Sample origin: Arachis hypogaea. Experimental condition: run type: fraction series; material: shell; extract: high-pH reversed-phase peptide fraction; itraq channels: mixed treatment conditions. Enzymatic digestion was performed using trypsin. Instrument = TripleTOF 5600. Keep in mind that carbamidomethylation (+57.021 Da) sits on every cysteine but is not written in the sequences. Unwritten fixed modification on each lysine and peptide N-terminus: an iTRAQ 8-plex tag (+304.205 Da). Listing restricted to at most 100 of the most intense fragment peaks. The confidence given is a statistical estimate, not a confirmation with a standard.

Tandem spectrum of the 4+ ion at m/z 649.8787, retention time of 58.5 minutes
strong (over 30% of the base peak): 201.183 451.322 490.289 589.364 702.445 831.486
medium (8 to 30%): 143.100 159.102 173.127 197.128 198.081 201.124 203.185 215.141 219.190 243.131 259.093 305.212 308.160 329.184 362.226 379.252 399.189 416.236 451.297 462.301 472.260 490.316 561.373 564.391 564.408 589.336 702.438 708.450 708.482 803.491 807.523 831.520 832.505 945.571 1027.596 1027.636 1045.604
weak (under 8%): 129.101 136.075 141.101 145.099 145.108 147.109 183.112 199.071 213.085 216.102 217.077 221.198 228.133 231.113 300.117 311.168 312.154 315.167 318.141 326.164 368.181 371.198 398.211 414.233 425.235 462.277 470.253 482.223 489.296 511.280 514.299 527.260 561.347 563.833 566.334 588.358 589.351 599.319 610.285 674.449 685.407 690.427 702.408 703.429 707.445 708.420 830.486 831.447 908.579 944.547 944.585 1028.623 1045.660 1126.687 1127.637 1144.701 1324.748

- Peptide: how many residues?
  19 amino acid residues.

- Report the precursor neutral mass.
  Neutral mass: 2595.486 Da; formula: (m/z − 1.00728) × 4.

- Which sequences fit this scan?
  {"GQVLEITVQSLSETVGSLK": "99%"}

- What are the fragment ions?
  451.322 y1 +K, 564.408 y2 +L, 708.450 y4 +GS, 807.523 y5 +V, 908.579 y6 +T, 1324.748 y10, 490.289 b2 +GQ, 589.364 b3 +V, 702.445 b4 +L, 831.486 b5 +E, 944.585 b6 +I, 1045.604 b7 +T, 1144.701 b8 +V, 685.407 b4-NH3, 1027.596 b7-H2O, 1126.687 b8-H2O, 462.301 a2, 561.373 a3, 674.449 a4, 803.491 a5, 173.127 int TV-CO, 183.112 int TV-H2O, 197.128 int IT-H2O, 201.124 int TV, 215.141 int IT, 228.133 int QV, 315.167 int VQS, 329.184 int TVQ, 305.212 tag ion